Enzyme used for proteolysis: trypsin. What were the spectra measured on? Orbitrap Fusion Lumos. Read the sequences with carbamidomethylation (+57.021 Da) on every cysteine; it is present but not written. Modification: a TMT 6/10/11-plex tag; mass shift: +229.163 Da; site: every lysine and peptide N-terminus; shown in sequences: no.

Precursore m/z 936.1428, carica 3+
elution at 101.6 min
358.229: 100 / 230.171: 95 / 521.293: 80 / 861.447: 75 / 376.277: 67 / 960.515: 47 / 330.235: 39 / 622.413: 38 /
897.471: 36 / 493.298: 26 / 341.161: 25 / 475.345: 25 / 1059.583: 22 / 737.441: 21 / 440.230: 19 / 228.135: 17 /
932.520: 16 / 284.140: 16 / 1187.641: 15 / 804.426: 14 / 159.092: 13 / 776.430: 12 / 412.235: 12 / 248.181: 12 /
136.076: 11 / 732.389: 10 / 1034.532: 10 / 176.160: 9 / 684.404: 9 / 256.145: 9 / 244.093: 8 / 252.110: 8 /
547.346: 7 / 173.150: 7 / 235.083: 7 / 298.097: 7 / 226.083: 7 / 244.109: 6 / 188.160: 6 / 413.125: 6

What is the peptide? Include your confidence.
QYPWGVVQVENENHCDFVK (confidence 99%)

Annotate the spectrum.
Y immonium 136.076, W immonium 159.092, internal EN-H2O 226.083, internal VQ 228.135, whole tag 230.171, internal EN 244.093, internal WG 244.109, internal NH 252.110, internal PW-CO 256.145, internal PW 284.140, internal HC 298.097, a1 330.235, internal PWG 341.161, b1 358.229, y1 376.277, internal HCD 413.125, y5-H2O++ 440.230, y2 475.345, a2 493.298, b2 521.293, y3 622.413, y4 737.441, a4 776.430, b4 804.426, b5 861.447, y5 897.471, a6 932.520, b6 960.515, y6 1034.532, b7 1059.583, b8 1187.641

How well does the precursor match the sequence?
We calculate m/z 936.1390, so the error is +4.1 ppm.

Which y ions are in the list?
y1, y2, y3, y4, y5 and y6.

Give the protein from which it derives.
Septin-8 (Septin8, Q8CHH9), residues 257 to 275; the same sequence is also encoded elsewhere (other genes: 1).

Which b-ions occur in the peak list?
b1, b2, b4, b5, b6, b7 and b8.